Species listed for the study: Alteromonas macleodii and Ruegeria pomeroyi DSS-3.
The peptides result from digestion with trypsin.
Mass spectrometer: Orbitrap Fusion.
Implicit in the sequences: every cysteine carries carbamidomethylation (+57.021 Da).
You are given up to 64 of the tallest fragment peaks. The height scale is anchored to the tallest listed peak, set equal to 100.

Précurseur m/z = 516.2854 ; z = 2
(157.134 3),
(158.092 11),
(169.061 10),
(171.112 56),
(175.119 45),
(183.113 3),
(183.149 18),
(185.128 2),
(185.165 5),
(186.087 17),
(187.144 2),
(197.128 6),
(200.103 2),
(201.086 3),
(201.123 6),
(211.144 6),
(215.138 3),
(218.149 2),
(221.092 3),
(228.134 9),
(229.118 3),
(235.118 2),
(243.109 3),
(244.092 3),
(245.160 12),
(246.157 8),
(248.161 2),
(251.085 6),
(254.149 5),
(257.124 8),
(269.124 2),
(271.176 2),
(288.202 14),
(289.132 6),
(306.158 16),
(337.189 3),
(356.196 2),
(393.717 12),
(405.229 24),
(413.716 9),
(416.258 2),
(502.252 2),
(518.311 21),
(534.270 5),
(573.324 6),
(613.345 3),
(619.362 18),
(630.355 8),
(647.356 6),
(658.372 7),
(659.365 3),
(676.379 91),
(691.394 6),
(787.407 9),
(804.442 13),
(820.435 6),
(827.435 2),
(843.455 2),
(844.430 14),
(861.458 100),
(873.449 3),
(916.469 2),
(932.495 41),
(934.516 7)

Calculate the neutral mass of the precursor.
Mass (neutral) 1030.556 Da, computed as (m/z − 1.00728) × 2.

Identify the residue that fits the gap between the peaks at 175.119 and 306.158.
The difference is 131.039, which corresponds to methionine (M), residue mass 131.040.

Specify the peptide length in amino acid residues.
The peptide is 10 residues long.

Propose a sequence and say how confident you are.
VAGQGTIVMR, secure

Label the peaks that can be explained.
{"158.092": "y1-NH3", "171.112": "b2", "175.119": "y1", "186.087": "int(GQ)", "187.144": "int(TI-CO)", "197.128": "int(TI-H2O)", "215.138": "int(TI)", "228.134": "b3", "243.109": "int(GQG)", "257.124": "int(AGQ)", "289.132": "y2-NH3", "306.158": "y2", "356.196": "b4", "393.717": "y7-H2O(2+)", "405.229": "y3", "518.311": "y4", "619.362": "y5", "658.372": "y6-H2O", "676.379": "y6", "787.407": "y7-NH3", "804.442": "y7", "843.455": "y8-H2O", "844.430": "y8-NH3", "861.458": "y8", "932.495": "y9"}

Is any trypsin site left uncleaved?
Zero.

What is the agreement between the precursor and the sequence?
Using the theoretical m/z of 516.2870, one obtains an error of -3.0 ppm.

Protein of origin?
Phenazine biosynthesis protein, PhzF family (SPO0897, Q5LV05, Ruegeria pomeroyi), residues 276 to 285.